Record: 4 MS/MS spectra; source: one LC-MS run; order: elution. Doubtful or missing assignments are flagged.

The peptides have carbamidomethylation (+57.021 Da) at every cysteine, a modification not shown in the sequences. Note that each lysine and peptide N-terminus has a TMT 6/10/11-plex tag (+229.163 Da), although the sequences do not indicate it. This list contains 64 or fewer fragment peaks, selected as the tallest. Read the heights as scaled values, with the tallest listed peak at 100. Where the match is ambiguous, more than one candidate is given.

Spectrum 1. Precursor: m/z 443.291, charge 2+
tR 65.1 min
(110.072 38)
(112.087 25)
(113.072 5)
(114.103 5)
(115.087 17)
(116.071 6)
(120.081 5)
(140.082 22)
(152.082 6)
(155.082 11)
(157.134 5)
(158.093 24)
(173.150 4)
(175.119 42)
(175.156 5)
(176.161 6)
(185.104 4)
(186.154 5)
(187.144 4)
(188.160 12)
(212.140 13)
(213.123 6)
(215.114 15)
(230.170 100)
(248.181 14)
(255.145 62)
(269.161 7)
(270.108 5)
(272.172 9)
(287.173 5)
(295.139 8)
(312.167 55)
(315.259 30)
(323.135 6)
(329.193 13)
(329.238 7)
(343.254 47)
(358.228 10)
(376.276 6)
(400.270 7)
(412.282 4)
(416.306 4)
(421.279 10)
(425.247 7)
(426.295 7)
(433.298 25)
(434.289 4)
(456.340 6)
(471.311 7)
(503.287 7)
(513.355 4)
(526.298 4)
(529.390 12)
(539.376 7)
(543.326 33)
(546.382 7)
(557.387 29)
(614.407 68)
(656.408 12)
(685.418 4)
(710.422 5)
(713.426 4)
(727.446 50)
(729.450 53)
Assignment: no confident match

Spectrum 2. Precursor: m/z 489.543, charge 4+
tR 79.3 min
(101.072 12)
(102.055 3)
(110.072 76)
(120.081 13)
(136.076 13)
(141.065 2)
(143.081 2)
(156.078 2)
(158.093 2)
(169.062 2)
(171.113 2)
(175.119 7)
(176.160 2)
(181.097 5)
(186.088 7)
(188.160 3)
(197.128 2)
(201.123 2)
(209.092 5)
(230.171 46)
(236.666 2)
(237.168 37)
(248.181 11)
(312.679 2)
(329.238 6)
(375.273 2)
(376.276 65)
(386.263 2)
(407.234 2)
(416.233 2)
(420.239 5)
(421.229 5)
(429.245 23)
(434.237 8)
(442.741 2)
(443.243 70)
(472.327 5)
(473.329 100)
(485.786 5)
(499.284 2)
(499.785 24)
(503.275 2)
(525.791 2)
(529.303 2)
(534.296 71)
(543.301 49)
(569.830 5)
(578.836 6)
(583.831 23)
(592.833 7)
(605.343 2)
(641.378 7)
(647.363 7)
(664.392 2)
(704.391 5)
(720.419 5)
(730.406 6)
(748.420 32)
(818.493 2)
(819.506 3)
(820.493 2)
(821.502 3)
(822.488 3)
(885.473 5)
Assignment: VFGGGTHLSVLGQPK
Match probability: 0.99
Peak identities: 101.072 imm. Q | 110.072 imm. H | 120.081 imm. F | 158.093 internal GQ-CO | 171.113 internal LG | 186.088 internal GQ | 201.123 internal LS | 230.171 intact tag | 237.168 y2++ | 329.238 b1+ | 376.276 y1+ | 434.237 b7-H2O++ | 443.243 b7++ | 473.329 y2+ | 499.785 b8++ | 534.296 b9-H2O++ | 543.301 b9++ | 583.831 b10-H2O++ | 592.833 b10++ | 641.378 y4-NH3+ | 730.406 b6-H2O+ | 748.420 b6+ | 885.473 b7+

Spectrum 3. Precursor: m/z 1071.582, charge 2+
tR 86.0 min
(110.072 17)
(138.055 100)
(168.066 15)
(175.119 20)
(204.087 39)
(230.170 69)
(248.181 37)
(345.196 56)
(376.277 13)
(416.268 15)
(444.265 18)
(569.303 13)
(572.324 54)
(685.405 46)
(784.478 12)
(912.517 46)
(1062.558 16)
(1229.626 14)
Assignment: none found

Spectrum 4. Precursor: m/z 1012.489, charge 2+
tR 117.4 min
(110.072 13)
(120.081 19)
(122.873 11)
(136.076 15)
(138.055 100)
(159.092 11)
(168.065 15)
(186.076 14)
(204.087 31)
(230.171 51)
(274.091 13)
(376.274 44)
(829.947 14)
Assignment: no confident match

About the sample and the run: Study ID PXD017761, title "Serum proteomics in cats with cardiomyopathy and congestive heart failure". The sample originates from Felis catus. The study looks for serum protein biomarkers of feline primary cardiomyopathy with congestive heart failure. Serum from cats with cardiomyopathy and congestive heart failure, cats with asymptomatic cardiomyopathy and healthy cats was compared by TMT-based quantitative proteomics. Each run is a TMT sixplex pool of five samples plus a pooled internal standard. Sample details: material: serum. Cleaved with trypsin. Note that the instrument was Q Exactive.